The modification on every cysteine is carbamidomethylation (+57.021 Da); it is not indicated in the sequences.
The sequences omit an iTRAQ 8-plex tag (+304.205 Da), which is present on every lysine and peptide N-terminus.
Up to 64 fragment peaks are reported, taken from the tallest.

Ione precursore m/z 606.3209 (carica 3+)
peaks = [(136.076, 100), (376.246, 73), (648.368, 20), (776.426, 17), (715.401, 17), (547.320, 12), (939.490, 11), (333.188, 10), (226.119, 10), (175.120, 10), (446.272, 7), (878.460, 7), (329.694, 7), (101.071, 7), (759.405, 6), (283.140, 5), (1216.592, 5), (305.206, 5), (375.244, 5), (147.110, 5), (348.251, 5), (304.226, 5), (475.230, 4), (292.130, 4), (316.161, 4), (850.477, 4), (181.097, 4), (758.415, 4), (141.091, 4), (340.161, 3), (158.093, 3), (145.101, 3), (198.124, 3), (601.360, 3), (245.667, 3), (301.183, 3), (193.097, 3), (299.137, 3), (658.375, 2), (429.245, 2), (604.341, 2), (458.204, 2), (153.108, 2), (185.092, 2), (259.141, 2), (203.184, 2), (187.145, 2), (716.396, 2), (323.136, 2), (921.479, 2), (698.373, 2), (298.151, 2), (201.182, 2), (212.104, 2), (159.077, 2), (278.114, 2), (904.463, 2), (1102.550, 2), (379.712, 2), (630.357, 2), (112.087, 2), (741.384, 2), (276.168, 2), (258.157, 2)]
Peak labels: 175.120 [y1 +R] | 276.168 [y2 +T] | 333.188 [y3 +G] | 446.272 [y4 +L] | 547.320 [y5 +T] | 648.368 [y6 +T] | 776.426 [y7 +Q] | 939.490 [y8 +Y] | 1102.550 [y9 +Y] | 1216.592 [y11 +GG] | 376.246 [b1 +A] | 601.360 [b3 +PQ] | 658.375 [b4 +G] | 715.401 [b5 +G] | 878.460 [b6 +Y] | 158.093 [y1-NH3] | 258.157 [y2-H2O] | 259.141 [y2-NH3] | 316.161 [y3-NH3] | 429.245 [y4-NH3] | 630.357 [y6-H2O] | 758.415 [y7-H2O] | 759.405 [y7-NH3] | 379.712 [y7-H2O(2+)] | 921.479 [y8-H2O] | 698.373 [b5-NH3] | 348.251 [a1] | 850.477 [a6] | 159.077 [GT internal] | 198.124 [PQ-CO internal] | 226.119 [PQ internal] | 278.114 [GGY internal] | 283.140 [PQG internal] | 292.130 [YQ internal] | 340.161 [PQGG internal] | 101.071 [imm(Q)] | 112.087 [imm(R-NH3)] | 136.076 [imm(Y)]
Peptide candidates:
1. APQGGYYQTTLGTR, probability 0.99
Modified residues: only the fixed ones
Calculated monoisotopic mass: 1815.9422 Da
Mass error: -0.7 ppm
Intensity explained: 83%
Cleavages seen: 12 of 13
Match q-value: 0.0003

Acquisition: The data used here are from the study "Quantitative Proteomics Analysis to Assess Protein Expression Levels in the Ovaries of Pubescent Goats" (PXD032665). The sample derives from Capra hircus. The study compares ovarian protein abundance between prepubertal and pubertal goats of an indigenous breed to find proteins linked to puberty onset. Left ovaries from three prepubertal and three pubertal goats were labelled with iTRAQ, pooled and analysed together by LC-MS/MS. Recorded for this sample: strain: Anhui white goat; material: ovary; itraq mix: prepubertal and pubertal ovaries. Proteolysis: trypsin. Recorded on Q Exactive HF.